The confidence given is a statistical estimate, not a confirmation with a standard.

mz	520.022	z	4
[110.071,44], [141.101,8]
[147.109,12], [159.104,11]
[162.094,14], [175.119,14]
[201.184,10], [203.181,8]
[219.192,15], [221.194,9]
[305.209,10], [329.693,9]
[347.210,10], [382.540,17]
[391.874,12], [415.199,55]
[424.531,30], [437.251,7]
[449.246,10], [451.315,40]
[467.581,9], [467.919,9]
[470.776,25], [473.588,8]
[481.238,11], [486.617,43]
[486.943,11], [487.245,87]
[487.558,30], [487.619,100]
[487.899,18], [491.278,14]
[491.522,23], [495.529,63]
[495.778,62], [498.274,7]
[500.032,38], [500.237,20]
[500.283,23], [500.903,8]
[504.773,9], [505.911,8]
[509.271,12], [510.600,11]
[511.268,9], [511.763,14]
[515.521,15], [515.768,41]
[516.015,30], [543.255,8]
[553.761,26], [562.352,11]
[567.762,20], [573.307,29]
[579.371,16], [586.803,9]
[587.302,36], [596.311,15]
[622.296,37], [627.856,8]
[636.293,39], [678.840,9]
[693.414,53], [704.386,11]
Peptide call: [+304.2054]-T[+79.9663]QRSNYHINQK[+304.2054] (0.50) or [+304.2054]-TQRSNY[+79.9663]HINQK[+304.2054] (0.30) or [+304.2054]-TQRS[+79.9663]NYHINQK[+304.2054] (0.15)
The doubt is over which residue is modified.
Peak annotations for the leading candidate: 110.071 = H immonium, 305.209 = cleaved tag, 347.210 = y3++, 424.531 = b7+++, 451.315 = y1, 495.529 = precursor-H3PO4++++, 495.778 = precursor-H3PO4++++ 13C, 500.237 = b9+++, 515.521 = precursor-H2O++++, 515.768 = precursor-NH3++++, 516.015 = precursor-NH3++++ 13C, 562.352 = y2-NH3, 567.762 = b6++, 579.371 = y2, 587.302 = b7-H3PO4++, 636.293 = b7++, 693.414 = y3

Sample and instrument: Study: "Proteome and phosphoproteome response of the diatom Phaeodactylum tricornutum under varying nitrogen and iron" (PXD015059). Organism(s): Phaeodactylum tricornutum. Experimental condition: material: cells; fraction: fraction 4. Instrument used: LTQ Orbitrap Velos.